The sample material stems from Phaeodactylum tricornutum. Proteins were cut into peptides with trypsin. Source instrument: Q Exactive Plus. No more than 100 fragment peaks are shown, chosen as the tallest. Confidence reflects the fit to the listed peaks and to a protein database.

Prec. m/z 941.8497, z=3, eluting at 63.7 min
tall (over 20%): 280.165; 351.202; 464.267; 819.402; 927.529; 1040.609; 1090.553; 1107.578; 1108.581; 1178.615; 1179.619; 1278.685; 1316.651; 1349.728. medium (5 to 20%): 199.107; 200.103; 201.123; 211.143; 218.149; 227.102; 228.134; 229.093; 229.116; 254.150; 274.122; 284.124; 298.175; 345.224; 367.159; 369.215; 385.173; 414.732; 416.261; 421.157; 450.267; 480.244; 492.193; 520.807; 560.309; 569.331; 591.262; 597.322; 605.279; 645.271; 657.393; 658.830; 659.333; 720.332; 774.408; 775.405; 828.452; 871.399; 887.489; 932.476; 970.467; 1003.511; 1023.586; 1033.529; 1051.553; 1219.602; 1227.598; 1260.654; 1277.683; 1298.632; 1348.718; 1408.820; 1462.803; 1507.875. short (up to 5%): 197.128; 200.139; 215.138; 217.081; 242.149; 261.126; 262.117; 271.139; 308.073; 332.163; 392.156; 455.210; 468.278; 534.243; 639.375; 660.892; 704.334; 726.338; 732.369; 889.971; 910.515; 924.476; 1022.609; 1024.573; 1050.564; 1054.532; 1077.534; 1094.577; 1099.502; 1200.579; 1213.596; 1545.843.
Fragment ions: y2 = 218.149 | y5 = 560.309 | y6 = 720.332 | y7 = 819.402 | y8 = 932.476 | y9 = 1033.529 | y10 = 1090.553 | y11 = 1219.602 | y12 = 1316.651 | y12(2+) = 658.830 | b6 = 657.393 | b8 = 828.452 | b8(2+) = 414.732 | b9 = 927.529 | b9(2+) = 464.267 | b10 = 1040.609 | b10(2+) = 520.807 | b11(2+) = 569.331 | b14 = 1408.820 | b15 = 1507.875 | y2-H2O = 200.139 | y2-NH3 = 201.123 | y12-H2O = 1298.632 | b6-H2O = 639.375 | b9-NH3 = 910.515 | b10-H2O = 1022.609 | b10-NH3 = 1023.586 | b13-NH3(2+) = 660.892 | b18-NH3(2+) = 887.489 | int. VGN = 271.139 | int. PLS-H2O = 280.165 | int. PEG = 284.124 | int. PLS = 298.175 | int. PLSA = 369.215 | int. PEGT = 385.173 | int. PLSAV = 468.278 | int. PEGTIV = 597.322 | y12(2+)+i = 659.333
Best candidate: [Carbamidomethyl]-KASLTVGNVLPLSAVPEGTIVC[Carbamidomethyl]NVEAK, toss-up; K[Carbamidomethyl]ASLTVGNVLPLSAVPEGTIVC[Carbamidomethyl]NVEAK, long shot
Localization is not certain.